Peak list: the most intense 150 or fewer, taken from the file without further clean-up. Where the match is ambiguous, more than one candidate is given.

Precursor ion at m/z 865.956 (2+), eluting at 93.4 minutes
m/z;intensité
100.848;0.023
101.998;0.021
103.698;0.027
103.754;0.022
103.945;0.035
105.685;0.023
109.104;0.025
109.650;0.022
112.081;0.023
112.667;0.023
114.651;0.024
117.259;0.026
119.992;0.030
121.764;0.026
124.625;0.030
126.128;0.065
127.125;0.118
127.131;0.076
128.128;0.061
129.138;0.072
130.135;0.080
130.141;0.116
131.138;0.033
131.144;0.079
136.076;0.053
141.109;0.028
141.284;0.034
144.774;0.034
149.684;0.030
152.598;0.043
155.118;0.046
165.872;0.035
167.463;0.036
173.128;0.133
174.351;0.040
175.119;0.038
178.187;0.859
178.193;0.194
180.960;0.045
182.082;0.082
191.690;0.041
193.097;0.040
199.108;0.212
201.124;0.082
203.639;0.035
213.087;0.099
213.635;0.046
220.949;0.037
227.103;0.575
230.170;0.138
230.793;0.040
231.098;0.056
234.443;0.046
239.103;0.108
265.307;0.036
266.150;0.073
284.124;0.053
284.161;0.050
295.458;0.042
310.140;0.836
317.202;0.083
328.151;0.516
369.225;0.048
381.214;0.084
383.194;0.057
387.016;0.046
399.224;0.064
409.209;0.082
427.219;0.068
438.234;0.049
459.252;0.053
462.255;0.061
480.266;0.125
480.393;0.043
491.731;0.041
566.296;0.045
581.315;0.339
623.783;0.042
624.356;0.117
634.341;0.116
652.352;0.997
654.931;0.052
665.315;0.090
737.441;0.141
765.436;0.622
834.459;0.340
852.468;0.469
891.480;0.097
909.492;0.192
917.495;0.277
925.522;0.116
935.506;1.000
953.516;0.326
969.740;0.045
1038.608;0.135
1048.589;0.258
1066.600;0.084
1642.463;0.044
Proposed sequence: [+229.1629]-SYTAISTIPETVGY (0.99)
Elemental formula: C76[13C]4H124N15[15N]O26 | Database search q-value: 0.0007 | Order not fixed by the main ion series: P9-V12
Marked peaks: y1 182.082, y2 239.103, y6 665.315, b1 317.202, b2 480.266, b3 581.315, b4 652.352, b5 765.436, b6 852.468, b7 953.516, b8 1066.600, b2-H2O 462.255, b4-H2O 634.341, b6-H2O 834.459, b7-H2O 935.506, b8-H2O 1048.589, a4 624.356, a5 737.441, a7 925.522, a8 1038.608, int(IS-CO) 173.128, int(PE-CO) 199.108, int(IS) 201.124, int(ET-H2O) 213.087, int(PE) 227.103, int(ET) 231.098, int(PET-H2O) 310.140, int(PET) 328.151, int(STIP) 399.224, int(PETV) 427.219, immonium Y 136.076, tag ion 230.170, reporter ion 126.128, reporter ion 127.125, reporter ion 127.131, reporter ion 128.128, reporter ion 129.138, reporter ion 130.135, reporter ion 130.141, reporter ion 131.138, reporter ion 131.144

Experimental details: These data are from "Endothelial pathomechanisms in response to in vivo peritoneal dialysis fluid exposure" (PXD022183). Sampled organism(s): Homo sapiens. Proteins were subjected to digestion with trypsin. Instrument: Q Exactive; fragmentation: HCD.